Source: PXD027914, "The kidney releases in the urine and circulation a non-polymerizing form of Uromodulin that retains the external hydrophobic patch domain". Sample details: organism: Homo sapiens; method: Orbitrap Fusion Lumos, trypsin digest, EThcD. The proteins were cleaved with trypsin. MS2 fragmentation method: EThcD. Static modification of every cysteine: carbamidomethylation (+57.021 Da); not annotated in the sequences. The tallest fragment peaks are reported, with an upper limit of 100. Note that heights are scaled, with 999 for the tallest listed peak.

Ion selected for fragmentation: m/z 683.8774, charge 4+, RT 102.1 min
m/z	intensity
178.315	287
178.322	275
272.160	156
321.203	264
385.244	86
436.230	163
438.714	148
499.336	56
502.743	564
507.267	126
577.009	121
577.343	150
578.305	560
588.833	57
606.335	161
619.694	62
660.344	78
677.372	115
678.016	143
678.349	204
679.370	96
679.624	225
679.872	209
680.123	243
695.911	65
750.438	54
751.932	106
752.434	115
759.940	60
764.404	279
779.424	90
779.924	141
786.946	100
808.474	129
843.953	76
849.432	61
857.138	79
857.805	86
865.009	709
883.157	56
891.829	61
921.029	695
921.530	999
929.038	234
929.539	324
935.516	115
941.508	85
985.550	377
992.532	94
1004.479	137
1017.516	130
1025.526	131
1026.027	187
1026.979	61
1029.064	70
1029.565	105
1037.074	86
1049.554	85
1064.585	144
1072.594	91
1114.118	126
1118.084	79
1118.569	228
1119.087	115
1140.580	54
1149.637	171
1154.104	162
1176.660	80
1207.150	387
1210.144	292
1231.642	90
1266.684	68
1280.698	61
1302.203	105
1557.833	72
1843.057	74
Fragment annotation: 695.911 is y14^2, 759.940 is y15^2, 865.009 is y17^2, 577.009 is y17^3, 929.038 is y18^2, 619.694 is y18^3, 1037.074 is y20^2, 1072.594 is y21^2, 499.336 is z5, 750.438 is z7, 935.516 is z9, 1176.660 is z12, 588.833 is z12^2, 751.932 is z15^2, 808.474 is z16^2, 921.029 is z18^2, 985.550 is z19^2, 1029.064 is z20^2, 1064.585 is z21^2, 1114.118 is z22^2, 1149.637 is z23^2, 1207.150 is z24^2, 857.138 is z25^3, 660.344 is b6, 438.714 is b8^2, 1004.479 is b9, 502.743 is b9^2, 321.203 is c2, 436.230 is c3, 507.267 is c4, 606.335 is c5, 677.372 is c6, 764.404 is c7, 1231.642 is c11, 1557.833 is c14, 779.424 is c14^2, 992.532 is c19^2, 1049.554 is c20^2, 1118.084 is c21^2, 1210.144 is c23^2, 1266.684 is c24^2, 1302.203 is c25^2, 679.370 is parent-H2O^4, 679.624 is parent-NH3^4, 577.343 is y17^3 M+1, 679.872 is parent-NH3^4 M+1, 680.123 is parent-NH3^4 M+2, 752.434 is z15^2 M+1, 779.924 is c14^2 M+1, 921.530 is z18^2 M+1, 929.539 is y18^2 M+1, 1029.565 is z20^2 M+1
Rank 1: FRDAVASEQPLQVVGAINANHALLAK
ID confidence: confident
Mods: none
Precursor mass error: +1.3 ppm
Bonds covered: 20 of 25
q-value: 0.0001
Residues the ladder does not order: G15-I17, N18-A19, A22-L23